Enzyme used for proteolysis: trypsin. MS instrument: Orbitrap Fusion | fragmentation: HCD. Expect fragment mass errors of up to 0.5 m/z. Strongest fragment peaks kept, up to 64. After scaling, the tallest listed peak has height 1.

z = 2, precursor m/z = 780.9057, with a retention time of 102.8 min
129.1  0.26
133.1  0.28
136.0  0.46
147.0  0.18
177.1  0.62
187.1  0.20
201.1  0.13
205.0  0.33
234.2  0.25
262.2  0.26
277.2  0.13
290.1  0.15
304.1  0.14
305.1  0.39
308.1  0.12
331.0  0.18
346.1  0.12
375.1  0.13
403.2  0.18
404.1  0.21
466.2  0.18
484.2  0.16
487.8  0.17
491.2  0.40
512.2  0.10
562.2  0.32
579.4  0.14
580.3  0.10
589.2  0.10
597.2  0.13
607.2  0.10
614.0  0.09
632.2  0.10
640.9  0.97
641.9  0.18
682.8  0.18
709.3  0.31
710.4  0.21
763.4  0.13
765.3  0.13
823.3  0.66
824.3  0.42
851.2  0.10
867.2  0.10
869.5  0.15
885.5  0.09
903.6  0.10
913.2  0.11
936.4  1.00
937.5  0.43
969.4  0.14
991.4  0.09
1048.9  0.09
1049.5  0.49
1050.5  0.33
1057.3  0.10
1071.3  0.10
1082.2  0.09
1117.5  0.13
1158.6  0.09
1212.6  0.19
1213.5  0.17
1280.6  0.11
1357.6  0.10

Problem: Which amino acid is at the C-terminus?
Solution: K = lysine.

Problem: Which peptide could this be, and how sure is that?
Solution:
1) GFGSYLLNFASVASK, very high, 99%

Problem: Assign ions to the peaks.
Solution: 129.1 -> y(1)-H2O | 136.0 -> Y immonium | 147.0 -> y(1) | 177.1 -> a(2) | 205.0 -> b(2) | 234.2 -> y(2) or a(3) | 262.2 -> b(3) | 305.1 -> y(3) | 331.0 -> b(4)-H2O | 404.1 -> y(4) | 484.2 -> a(5) | 491.2 -> y(5) | 512.2 -> b(5) | 562.2 -> y(6) | 597.2 -> a(6) | 607.2 -> b(6)-H2O | 709.3 -> y(7) | 823.3 -> y(8) | 824.3 -> y(8) iso1 | 936.4 -> y(9) | 937.5 -> y(9) iso1 | 1049.5 -> y(10) | 1050.5 -> y(10) iso1 | 1212.6 -> y(11) | 1213.5 -> y(11) iso1

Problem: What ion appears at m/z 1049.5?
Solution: What appears at m/z 1049.5 is y(10), namely the last 10 residues (LLNFASVASK), charge 1+.

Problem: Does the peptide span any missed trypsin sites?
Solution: Missed sites: 0.

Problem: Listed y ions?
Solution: y1, y3, y4, y5, y6, y7, y8, y9, y10 and y11.